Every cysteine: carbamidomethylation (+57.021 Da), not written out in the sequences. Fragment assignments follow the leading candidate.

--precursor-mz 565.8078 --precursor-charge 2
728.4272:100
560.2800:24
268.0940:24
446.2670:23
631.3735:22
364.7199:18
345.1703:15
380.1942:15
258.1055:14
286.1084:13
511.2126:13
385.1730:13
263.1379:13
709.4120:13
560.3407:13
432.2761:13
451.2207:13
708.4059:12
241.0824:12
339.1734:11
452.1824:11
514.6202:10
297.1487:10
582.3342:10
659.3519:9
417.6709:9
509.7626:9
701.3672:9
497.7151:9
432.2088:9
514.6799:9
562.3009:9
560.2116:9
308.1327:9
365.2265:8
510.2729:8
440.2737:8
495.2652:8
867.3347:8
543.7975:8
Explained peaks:
  432.2761 y4
  560.3407 y6 +GA
  631.3735 y7 +A
  728.4272 y8 +P
  364.7199 y8 2+
  286.1084 b3-H2O
  385.1730 b4-H2O
Proposed peptide: DSTVPAGATAIK
Match confidence: strong
Alternatives: none
Elemental formula: C48H83N13O18 | Share of listed intensity explained: 34% | Cleavages seen: 4 of 11 | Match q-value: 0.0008 | Source protein: Biotin/lipoyl attachment domain-containing protein (Cthe_0700, A3DDA6) | Position in protein: 56-67 | Species: Acetivibrio thermocellus | Residues the ladder does not order: D1-V4, G7-A8, T9-K12

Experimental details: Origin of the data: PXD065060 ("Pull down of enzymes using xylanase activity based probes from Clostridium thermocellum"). The sample was prepared from Acetivibrio thermocellus DSM 2360. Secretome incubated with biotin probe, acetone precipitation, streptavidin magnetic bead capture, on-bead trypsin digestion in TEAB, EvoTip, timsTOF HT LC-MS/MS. Conditions of this sample: strain: DSM 2360; material: secretome; medium: MTC medium with cellobiose. The digestion used trypsin. Note that the instrument was timsTOF HT.